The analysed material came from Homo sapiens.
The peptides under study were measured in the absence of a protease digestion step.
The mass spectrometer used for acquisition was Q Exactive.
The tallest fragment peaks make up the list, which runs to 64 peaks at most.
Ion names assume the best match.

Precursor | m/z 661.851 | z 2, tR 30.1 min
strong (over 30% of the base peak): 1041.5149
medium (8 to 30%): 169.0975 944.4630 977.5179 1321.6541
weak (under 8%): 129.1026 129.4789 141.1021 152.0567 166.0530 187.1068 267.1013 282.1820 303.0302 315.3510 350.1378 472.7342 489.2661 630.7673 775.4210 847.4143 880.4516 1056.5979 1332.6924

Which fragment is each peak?
- 166.05: y(1)+
- 267.10: y(2)+
- 847.41: y(8)+
- 944.46: y(9)+
- 472.73: y(9)++
- 1041.51: y(10)+
- 169.10: b(2)+
- 282.18: b(3)+
- 1056.60: b(11)+
- 977.52: y(10)-CH4SO+
- 141.10: a(2)+

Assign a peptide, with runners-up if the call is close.
APIPPPRGNGVTM[Oxidation] 0.99

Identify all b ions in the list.
b2, b3 and b11.

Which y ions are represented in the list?
y1, y2, y8, y9 and y10.